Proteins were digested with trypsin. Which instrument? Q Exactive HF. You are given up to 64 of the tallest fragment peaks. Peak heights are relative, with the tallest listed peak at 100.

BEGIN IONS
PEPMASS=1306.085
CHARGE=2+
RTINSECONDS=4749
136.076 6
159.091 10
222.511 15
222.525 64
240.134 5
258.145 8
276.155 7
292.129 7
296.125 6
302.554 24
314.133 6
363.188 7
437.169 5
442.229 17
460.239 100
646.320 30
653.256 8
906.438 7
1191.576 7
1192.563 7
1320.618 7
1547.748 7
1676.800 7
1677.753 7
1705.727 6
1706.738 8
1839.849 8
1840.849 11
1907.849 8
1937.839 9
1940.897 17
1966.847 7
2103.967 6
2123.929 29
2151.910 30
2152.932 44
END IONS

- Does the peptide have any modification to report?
  Modifications to report: none.

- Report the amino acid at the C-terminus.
  It is lysine (K).

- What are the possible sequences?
  TDYGAYTYENLEREPYWPSEK
Confidence: very high, 99%

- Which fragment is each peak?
  136.076: imm Y | 159.091: imm W | 258.145: y(2)-H2O | 276.155: y(2) | 292.129: int. YGA | 296.125: int. PSE-H2O | 314.133: int. PSE | 363.188: y(3) | 437.169: b(4) | 442.229: y(4)-H2O | 460.239: y(4) | 646.320: y(5) | 653.256: b(6)-H2O | 906.438: y(7) | 1191.576: y(9) | 1320.618: y(10) | 1547.748: y(12) | 1676.800: y(13) | 1705.727: b(14) | 1706.738: b(14) isotope | 1839.849: y(14) | 1840.849: y(14) isotope | 1940.897: y(15) | 2103.967: y(16) | 2123.929: a(17) | 2151.910: b(17)

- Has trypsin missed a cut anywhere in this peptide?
  Count: 1. Location: after R13.

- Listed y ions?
  y2, y3, y4, y5, y7, y9, y10, y12, y13, y14, y15 and y16.

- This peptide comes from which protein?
  GDP-mannose 3,5-epimerase 2 (KK1_011074, A0A151TXQ6), residues 7 to 27 (other genes whose proteins hold it: 1).